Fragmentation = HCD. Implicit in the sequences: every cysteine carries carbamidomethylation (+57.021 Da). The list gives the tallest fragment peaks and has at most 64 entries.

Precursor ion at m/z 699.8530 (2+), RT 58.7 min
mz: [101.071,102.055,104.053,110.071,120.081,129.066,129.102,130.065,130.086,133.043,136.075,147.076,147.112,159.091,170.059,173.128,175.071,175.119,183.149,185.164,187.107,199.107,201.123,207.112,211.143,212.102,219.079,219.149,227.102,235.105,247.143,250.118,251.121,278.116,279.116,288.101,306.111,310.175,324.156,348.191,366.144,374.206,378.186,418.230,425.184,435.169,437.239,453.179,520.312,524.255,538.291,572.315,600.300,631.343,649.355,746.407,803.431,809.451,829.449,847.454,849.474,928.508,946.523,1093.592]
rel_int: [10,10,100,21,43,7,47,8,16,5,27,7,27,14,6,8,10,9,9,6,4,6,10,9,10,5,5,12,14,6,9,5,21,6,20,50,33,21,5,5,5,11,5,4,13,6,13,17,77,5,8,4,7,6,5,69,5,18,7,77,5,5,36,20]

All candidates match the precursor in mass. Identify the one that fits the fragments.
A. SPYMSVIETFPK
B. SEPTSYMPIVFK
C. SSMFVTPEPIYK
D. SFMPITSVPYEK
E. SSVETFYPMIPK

Answer: C

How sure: 0.99
Peak identities: 147.112 = y1; 310.175 = y2; 520.312 = y4; 649.355 = y5; 746.407 = y6; 847.454 = y7; 946.523 = y8; 1093.592 = y9; 175.071 = b2; 306.111 = b3; 453.179 = b4; 129.102 = y1-H2O; 130.086 = y1-NH3; 631.343 = y5-H2O; 829.449 = y7-H2O; 928.508 = y8-H2O; 538.291 = y9-H2O^2; 288.101 = b3-H2O; 435.169 = b4-H2O; 147.076 = a2; 278.116 = a3; 425.184 = a4; 173.128 = int VT-CO; 183.149 = int PI-CO; 199.107 = int TP; 201.123 = int VT; 211.143 = int PI; 219.079 = int SM; 219.149 = int FV-CO; 227.102 = int PE; 247.143 = int FV; 251.121 = int MF-CO; 279.116 = int MF; 324.156 = int PEP; 348.191 = int FVT; 366.144 = int SMF; 374.206 = int PIY; 378.186 = int MFV; 437.239 = int PEPI; 600.300 = int PEPIY; 102.055 = E immonium; 104.053 = M immonium; 120.081 = F immonium; 136.075 = Y immonium